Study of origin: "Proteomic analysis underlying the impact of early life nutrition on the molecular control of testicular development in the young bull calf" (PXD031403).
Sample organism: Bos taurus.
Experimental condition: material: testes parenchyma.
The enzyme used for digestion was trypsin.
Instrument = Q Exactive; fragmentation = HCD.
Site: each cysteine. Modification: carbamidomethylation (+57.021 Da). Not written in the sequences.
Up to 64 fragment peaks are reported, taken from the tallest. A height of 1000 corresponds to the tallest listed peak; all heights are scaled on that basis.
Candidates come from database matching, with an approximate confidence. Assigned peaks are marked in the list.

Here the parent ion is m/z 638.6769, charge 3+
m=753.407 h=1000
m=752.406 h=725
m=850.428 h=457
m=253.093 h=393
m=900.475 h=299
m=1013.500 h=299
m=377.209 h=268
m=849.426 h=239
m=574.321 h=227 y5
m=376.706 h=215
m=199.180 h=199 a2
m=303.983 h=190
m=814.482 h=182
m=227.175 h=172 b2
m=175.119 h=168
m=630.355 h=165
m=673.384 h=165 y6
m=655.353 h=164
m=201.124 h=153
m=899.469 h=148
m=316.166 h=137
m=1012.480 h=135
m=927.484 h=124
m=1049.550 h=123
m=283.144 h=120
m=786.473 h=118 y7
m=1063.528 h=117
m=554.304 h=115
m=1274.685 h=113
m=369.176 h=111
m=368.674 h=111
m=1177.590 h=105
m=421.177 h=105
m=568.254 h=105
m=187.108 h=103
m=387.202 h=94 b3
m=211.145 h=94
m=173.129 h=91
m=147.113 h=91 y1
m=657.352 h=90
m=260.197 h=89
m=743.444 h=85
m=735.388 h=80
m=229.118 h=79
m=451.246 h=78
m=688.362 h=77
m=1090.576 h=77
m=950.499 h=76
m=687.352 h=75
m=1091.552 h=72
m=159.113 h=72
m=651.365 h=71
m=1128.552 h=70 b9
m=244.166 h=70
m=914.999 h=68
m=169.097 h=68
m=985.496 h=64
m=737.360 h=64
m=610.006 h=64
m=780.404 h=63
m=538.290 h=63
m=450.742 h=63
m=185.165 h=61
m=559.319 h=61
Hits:
#1 LLCEHQFTVIVGELQK | 90%
Modifications: only the fixed ones; Elemental formula: C86H140N22O25S; Error: +0.4 ppm; Explained intensity: 12%; Bonds covered: 6 of 15; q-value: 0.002; Protein match: Nuclear pore complex protein Nup155 (NUP155, A0A3Q1M9F3); Residues: 855-870; Order not fixed by the main ion series: E4-V9, G12-Q15